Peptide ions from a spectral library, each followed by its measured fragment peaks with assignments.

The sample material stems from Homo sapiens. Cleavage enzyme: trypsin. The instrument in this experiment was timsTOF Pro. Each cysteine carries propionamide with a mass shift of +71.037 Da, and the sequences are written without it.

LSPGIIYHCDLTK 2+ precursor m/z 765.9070
• 268.166 (int. 99) [internal PGI]
• 318.150 (int. 26)
• 321.158 (int. 33)
• 327.203 (int. 29) [a4]
• 353.253 (int. 37)
• 355.201 (int. 44) [b4]
• 361.246 (int. 40) [y3]
• 381.256 (int. 131)
• 402.219 (int. 34)
• 427.141 (int. 34) [internal HCD]
• 440.291 (int. 37) [a5]
• 450.270 (int. 27) [b5-H2O]
• 468.284 (int. 67) [b5]
• 476.271 (int. 26) [y4]
• 477.273 (int. 41)
• 485.343 (int. 37)
• 486.230 (int. 38)
• 532.268 (int. 28) [y8^2]
• 544.309 (int. 26)
• 553.369 (int. 31)
• 588.815 (int. 95) [y9^2]
• 590.193 (int. 34)
• 609.841 (int. 44)
• 617.311 (int. 37) [y10^2]
• 617.329 (int. 33)
• 617.825 (int. 35)
• 630.328 (int. 40)
• 637.259 (int. 26)
• 650.320 (int. 132) [y5]
• 654.328 (int. 35)
• 657.351 (int. 26)
• 665.847 (int. 1000) [y11^2]
• 675.295 (int. 27)
• 675.366 (int. 37)
• 681.378 (int. 62) [internal PGIIYH]
• 682.392 (int. 30)
• 689.339 (int. 27)
• 700.862 (int. 34)
• 703.282 (int. 48)
• 703.299 (int. 37)
• 704.314 (int. 31)
• 709.368 (int. 78) [y12^2]
• 709.867 (int. 140)
• 728.414 (int. 26)
• 734.402 (int. 30)
• 747.895 (int. 27)
• 757.901 (int. 67)
• 767.909 (int. 110)
• 767.935 (int. 38)
• 787.374 (int. 160) [y6]
• 816.373 (int. 26)
• 881.479 (int. 26) [b8]
• 891.495 (int. 36)
• 950.439 (int. 408) [y7]
• 970.448 (int. 36)
• 1006.523 (int. 143)
• 1063.525 (int. 174) [y8]
• 1105.592 (int. 169)
• 1185.573 (int. 31)
• 1218.681 (int. 38)
• 1233.624 (int. 63) [y10]
• 1330.650 (int. 27)
• 1330.686 (int. 61) [y11]
• 1331.695 (int. 81) [y11 isotope]
Chance of being right: 99%

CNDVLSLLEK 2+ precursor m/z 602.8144
• 244.077 (int. 108)
• 272.072 (int. 88) [b2-NH3]
• 276.156 (int. 106) [y2]
• 289.096 (int. 144) [b2]
• 296.197 (int. 49)
• 369.122 (int. 37)
• 370.072 (int. 85)
• 383.156 (int. 109)
• 387.099 (int. 181) [b3-NH3]
• 389.241 (int. 275) [y3]
• 398.216 (int. 70)
• 404.125 (int. 568) [b3]
• 425.236 (int. 43)
• 427.289 (int. 48)
• 440.160 (int. 90)
• 441.144 (int. 122)
• 443.247 (int. 50)
• 458.173 (int. 231)
• 459.168 (int. 125)
• 475.200 (int. 95) [a4]
• 480.255 (int. 40)
• 486.168 (int. 149) [b4-NH3]
• 496.240 (int. 97)
• 502.328 (int. 238) [y4]
• 503.195 (int. 169) [b4]
• 510.295 (int. 125)
• 526.362 (int. 50)
• 541.265 (int. 37)
• 565.262 (int. 116)
• 572.265 (int. 47)
• 579.329 (int. 64)
• 583.275 (int. 47)
• 588.284 (int. 55)
• 589.356 (int. 922) [y5]
• 594.309 (int. 125) [precursor-NH3^2]
• 595.303 (int. 39)
• 599.249 (int. 42) [b5-NH3]
• 607.312 (int. 48)
• 624.338 (int. 57)
• 625.320 (int. 45)
• 652.338 (int. 49)
• 653.349 (int. 75)
• 678.348 (int. 146)
• 684.428 (int. 64) [y6-H2O]
• 685.296 (int. 131) [b6-H2O]
• 686.284 (int. 56) [b6-NH3]
• 702.440 (int. 1000) [y6]
• 703.311 (int. 46) [b6]
• 758.434 (int. 42)
• 774.485 (int. 57)
• 798.387 (int. 58) [b7-H2O]
• 801.510 (int. 560) [y7]
• 809.439 (int. 65)
• 816.390 (int. 43) [b7]
• 878.478 (int. 38)
• 879.475 (int. 46)
• 916.534 (int. 691) [y8]
• 996.529 (int. 57)
• 1013.549 (int. 67) [y9-NH3]
• 1030.578 (int. 379) [y9]
• 1041.543 (int. 298)
• 1066.574 (int. 63)
• 1067.566 (int. 174)
• 1084.587 (int. 947)
Chance of being right: 99%